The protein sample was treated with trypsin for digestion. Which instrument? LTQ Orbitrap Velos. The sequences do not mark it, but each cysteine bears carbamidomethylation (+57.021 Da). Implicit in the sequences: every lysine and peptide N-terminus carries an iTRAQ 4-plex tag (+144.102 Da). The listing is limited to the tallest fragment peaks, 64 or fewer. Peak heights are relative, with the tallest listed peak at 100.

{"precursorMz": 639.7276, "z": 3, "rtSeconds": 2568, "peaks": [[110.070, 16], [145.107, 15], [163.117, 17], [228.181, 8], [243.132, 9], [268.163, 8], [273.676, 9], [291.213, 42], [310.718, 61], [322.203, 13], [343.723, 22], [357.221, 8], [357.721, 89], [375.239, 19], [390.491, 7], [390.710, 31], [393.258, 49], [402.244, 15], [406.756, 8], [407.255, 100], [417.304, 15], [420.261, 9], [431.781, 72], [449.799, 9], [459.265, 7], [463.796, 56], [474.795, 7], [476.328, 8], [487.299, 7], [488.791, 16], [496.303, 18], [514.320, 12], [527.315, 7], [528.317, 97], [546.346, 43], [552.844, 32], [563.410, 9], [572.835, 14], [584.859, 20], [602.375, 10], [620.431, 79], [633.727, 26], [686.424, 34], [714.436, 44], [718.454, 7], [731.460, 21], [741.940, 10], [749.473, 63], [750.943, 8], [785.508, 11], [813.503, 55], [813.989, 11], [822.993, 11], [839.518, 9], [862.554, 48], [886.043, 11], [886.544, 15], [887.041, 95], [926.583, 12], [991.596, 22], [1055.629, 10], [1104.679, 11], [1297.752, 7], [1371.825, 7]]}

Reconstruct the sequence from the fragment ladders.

Precursor at m/z 639.7276 and 3+, hence neutral mass 1916.161 Da.

The y ladder begins at 19.018 (water plus a proton) and is read from the C-terminus:
y1 291.213: +272.195 = K(+144.10)
y2 563.410: +272.197 = K(+144.10)
y3 620.431: +57.021 = G
y4 749.473: +129.042 = E
y5 862.554: +113.081 = L/I
y6 991.596: +129.042 = E
y7 1104.679: +113.083 = L/I
y? 1371.825: +267.146 = a stretch that the mass alone does not identify
From: last y ion; to: whole peptide (MH+); difference: 545.34 = a gap (could be E + K(+144.10), after taking off the terminal +144.10, in either order)

Start at 1.007 (a proton) and follow the b series from the N-terminus:
b1 417.304: +416.297 = K(+144.10) with the terminal +144.10
b2 546.346: +129.042 = E
b4 714.436: +168.090 = a gap (could be A + P, in either order)
b5 813.503: +99.067 = V
b6 926.583: +113.080 = L/I
b7 1055.629: +129.046 = E
b9 1297.752: +242.123 = a gap (could be E + L/I, in either order)
Taking water and the last b ion from MH+ leaves 601.41 = a stretch that the mass alone does not identify

Putting the steps together: KE(168.090 Da)VLELEGKK. This is not a full sequence. I and L are not distinguished.

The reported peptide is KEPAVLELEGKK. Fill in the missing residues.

Gap 168.090 -> PA (168.090)
Whole peptide: calculated 1916.179 Da, measured 1916.161.

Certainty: 0.90
Fragment ions:
145.107: cleaved tag
243.132: int LE
268.163: int PAV
273.676: b2++
291.213: y1+
310.718: y3++
322.203: b3++
357.721: b4++
375.239: y4++
407.255: b5++
417.304: b1+
431.781: y5++
459.265: int EGK
463.796: b6++
487.299: y6-H2O++
496.303: y6++
528.317: b7++
546.346: b2+
552.844: y7++
563.410: y2+
584.859: b8++
602.375: y8++
620.431: y3+
633.727: parent-H2O+++
686.424: y10++
714.436: b4+
731.460: y4-H2O+
741.940: y11-H2O++
749.473: y4+
750.943: y11++
785.508: a5+
813.503: b5+
813.989: b11++
862.554: y5+
926.583: b6+
991.596: y6+
1055.629: b7+
1104.679: y7+
1297.752: b9+
1371.825: y10+